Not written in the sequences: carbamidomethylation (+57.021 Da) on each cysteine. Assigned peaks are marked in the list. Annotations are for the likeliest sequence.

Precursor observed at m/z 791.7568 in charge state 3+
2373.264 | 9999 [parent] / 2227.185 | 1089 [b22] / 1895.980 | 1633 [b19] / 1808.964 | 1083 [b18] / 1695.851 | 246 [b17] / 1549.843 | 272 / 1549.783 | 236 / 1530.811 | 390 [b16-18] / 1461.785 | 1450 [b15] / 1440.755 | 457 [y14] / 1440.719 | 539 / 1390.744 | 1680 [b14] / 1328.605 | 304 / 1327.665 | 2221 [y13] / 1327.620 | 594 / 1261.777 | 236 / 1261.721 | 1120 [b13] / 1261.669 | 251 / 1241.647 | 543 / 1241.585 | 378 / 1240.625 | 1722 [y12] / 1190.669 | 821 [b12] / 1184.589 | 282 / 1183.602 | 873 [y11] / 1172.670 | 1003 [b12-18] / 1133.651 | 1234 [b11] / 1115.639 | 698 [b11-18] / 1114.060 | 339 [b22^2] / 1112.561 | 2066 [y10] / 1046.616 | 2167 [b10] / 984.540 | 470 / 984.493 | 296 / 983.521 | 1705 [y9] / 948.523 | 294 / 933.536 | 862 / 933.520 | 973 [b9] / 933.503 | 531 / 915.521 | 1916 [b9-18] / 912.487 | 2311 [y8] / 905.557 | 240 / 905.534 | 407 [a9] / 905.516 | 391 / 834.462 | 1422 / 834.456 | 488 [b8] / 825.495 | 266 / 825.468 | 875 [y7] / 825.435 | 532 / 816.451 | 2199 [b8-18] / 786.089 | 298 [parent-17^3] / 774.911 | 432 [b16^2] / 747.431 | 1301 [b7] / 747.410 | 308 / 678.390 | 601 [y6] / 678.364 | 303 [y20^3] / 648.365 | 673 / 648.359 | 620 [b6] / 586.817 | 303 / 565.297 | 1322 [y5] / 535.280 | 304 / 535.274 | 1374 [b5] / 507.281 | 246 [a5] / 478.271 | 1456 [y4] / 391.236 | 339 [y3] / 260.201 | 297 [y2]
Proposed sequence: RPSGHLVSVLSGAEASFLSSMIK [0.99]
Mods: none | Calculated monoisotopic mass: 2372.2522 Da | Precursor error: -1.5 ppm | Share of listed intensity explained: 83% | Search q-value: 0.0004 | Protein: Regenerating islet-derived protein 3-gamma (Reg3g, O09049) | Observed mass: 2372.249 Da

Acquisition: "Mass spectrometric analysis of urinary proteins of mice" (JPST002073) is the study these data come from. Origin (species): Mus musculus. Proteolytic enzyme: trypsin. Source instrument: TripleTOF 5600.